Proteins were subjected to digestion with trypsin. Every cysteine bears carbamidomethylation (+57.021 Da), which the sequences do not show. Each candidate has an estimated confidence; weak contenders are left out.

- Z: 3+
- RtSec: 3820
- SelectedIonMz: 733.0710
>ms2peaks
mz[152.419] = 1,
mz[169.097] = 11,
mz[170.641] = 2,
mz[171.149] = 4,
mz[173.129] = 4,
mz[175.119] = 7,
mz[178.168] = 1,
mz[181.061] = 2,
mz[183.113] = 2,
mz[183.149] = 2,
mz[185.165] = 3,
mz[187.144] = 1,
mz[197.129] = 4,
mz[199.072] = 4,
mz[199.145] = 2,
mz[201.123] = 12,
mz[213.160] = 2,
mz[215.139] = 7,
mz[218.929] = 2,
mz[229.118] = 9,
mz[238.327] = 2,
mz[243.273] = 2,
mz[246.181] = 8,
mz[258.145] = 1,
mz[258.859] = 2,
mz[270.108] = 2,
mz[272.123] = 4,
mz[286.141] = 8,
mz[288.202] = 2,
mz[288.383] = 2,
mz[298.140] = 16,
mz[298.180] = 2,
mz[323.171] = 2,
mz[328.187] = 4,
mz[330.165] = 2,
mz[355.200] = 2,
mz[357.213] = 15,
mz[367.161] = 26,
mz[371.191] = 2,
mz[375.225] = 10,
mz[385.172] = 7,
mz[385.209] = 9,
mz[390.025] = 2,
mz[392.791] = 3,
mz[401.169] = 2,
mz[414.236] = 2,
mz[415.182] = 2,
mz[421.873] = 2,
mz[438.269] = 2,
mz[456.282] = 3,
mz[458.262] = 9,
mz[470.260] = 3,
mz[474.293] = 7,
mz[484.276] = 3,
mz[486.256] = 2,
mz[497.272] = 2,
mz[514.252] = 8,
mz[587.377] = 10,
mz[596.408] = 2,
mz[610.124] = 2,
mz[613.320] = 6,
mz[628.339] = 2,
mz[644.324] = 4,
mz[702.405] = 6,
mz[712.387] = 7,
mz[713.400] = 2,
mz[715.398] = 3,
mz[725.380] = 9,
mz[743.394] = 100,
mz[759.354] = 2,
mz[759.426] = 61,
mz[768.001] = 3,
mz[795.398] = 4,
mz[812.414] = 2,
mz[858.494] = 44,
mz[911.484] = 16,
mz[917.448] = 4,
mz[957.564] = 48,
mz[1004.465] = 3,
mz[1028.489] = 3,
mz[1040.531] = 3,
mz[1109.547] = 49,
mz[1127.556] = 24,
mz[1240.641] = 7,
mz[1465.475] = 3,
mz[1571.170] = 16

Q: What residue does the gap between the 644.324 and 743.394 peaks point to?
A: Measured gap 99.070 versus residue mass 99.068: a match to valine (V).

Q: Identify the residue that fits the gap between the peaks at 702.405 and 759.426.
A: The residue mass of glycine (G) is 57.021, which matches the gap of 57.021.

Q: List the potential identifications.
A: DGLKTEVPAESIVVGDIVEVK
Confidence: 0.99
Competing matches: none

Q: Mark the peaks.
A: 169.097 PA internal | 171.149 VV-CO internal | 173.129 SI-CO internal | 183.113 SI-H2O internal | 185.165 IV-CO internal | 197.129 VP internal | 199.145 VV internal | 201.123 SI internal | 213.160 IV internal | 229.118 EV internal | 246.181 y2+ | 258.145 b5++ | 272.123 VGD internal | 286.141 b3+ | 298.140 PAE internal | 328.187 DIV internal | 330.165 TEV internal | 357.213 y3-H2O+ | 371.191 VVGD internal | 375.225 y3+ | 385.172 PAES internal | 385.209 VGDI internal | 414.236 b4+ | 456.282 y4-H2O+ | 458.262 KTEV internal | 474.293 y4+ | 497.272 b5-H2O+ | 587.377 y5+ | 644.324 b6+ | 702.405 y6+ | 715.398 a7+ | 725.380 b7-H2O+ | 743.394 b7+ | 759.426 y7+ | 858.494 y8+ | 911.484 b9+ | 957.564 y9+ | 1040.531 b10+ | 1109.547 b11-H2O+ | 1127.556 b11+ | 1240.641 b12+

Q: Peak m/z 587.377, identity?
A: m/z 587.377 is y5+: the last 5 residues (IVEVK), charge 1+.

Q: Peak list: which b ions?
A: b3, b4, b5, b6, b7, b9, b10, b11 and b12.

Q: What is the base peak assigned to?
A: The ion observed at m/z 743.394 is b7+. It represents the first 7 residues (DGLKTEV), charge 1+.

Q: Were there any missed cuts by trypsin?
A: Missed sites: 1, after K4.